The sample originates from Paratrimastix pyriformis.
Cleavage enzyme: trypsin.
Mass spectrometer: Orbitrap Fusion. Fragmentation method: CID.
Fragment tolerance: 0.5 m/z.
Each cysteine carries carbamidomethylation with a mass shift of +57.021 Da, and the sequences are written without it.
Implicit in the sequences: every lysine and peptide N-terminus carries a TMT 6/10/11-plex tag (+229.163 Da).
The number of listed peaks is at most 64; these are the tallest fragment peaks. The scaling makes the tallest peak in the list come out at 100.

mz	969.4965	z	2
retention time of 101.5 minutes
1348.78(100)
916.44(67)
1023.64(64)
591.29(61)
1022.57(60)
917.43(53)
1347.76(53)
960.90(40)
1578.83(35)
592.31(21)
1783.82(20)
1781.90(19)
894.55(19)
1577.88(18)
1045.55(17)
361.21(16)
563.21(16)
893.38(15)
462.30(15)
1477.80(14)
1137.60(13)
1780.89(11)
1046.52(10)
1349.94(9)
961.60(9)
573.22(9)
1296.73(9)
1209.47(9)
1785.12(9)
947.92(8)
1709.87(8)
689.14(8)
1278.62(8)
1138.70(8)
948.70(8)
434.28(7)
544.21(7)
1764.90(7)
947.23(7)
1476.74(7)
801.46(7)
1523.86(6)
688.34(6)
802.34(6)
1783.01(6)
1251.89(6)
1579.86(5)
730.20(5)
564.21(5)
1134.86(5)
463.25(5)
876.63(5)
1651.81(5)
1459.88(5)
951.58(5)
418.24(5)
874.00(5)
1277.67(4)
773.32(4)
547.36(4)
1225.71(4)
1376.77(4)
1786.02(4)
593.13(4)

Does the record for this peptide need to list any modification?
Nope.

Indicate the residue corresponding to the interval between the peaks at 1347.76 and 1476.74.
It works out to 128.98, which fits glutamate (E) (residue mass 129.04).

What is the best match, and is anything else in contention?
1) MTEPIDEYSVQQLR: near certain

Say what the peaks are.
916.44 b6 | 591.29 b3 | 1022.57 y8 | 1347.76 y11 | 960.90 precursor-H2O²⁺ | 592.31 b3+i | 1577.88 y13 | 1045.55 b7 | 361.21 b1 | 563.21 a3 | 893.38 y7 | 462.30 b2 | 1137.60 y9 | 1046.52 b7+i | 573.22 b3-H2O | 1278.62 b9-NH3 | 1138.70 y9+i | 434.28 a2 | 544.21 y4 | 1476.74 y12 | 801.46 b5 | 688.34 b4 | 463.25 b2+i | 876.63 y7-NH3 | 1459.88 y12-NH3 | 1277.67 b9-H2O | 1376.77 b10-H2O

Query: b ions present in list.
b1, b2, b3, b4, b5, b6 and b7.

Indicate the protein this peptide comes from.
Heat shock cognate protein 80 (PAPYR_10230, A0ABQ8UAM0), residues 498 to 511; number of other genes with the same peptide: 1.

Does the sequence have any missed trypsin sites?
None present.

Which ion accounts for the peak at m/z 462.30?
m/z 462.30 is b2: the first 2 residues (MT), charge 1+.